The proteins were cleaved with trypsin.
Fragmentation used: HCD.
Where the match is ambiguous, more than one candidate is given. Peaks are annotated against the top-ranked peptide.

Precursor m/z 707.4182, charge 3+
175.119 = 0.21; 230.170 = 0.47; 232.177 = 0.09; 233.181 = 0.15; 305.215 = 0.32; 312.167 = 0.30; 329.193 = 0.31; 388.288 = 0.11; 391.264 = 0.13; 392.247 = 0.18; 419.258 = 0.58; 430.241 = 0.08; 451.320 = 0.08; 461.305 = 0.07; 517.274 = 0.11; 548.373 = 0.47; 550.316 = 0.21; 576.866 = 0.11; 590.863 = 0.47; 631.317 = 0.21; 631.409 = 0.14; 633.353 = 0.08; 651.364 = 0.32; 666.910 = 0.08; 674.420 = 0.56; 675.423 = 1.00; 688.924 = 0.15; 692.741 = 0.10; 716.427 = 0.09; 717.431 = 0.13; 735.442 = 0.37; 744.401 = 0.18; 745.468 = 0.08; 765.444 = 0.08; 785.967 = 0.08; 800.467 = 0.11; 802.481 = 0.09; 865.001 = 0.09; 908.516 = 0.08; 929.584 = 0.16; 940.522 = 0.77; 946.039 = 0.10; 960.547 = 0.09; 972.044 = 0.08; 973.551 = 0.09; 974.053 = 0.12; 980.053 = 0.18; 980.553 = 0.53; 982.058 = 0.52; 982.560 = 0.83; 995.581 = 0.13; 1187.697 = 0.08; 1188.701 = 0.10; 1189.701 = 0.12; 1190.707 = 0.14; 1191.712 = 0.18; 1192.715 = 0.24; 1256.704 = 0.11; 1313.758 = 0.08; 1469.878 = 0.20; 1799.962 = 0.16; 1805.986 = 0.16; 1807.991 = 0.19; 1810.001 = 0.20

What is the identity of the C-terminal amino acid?
Arginine [R].

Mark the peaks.
y1: 175.12
y3: 329.19
y4: 430.24
y5: 517.27
y6: 631.32
y7: 744.40
y9: 940.52
y11: 1469.88
y11 2+: 735.44
y12 2+: 785.97
y14 2+: 865.00
b1: 392.25
b3: 550.32
b4: 651.36
b6 2+: 590.86
b8 2+: 688.92
b9 2+: 745.47
b10 2+: 802.48
y3-NH3: 312.17
b4-H2O: 633.35
int TPK(tmtpro): 631.41
whole tag: 305.22

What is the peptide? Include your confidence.
(tmtpro)-SGTTPK(tmtpro)PVINSTPGR, confident, 99%

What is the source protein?
Cell division cycle 5-like protein (CDC5L, Q99459, Homo sapiens), residues 427 to 441.

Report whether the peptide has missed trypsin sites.
Zero missed sites.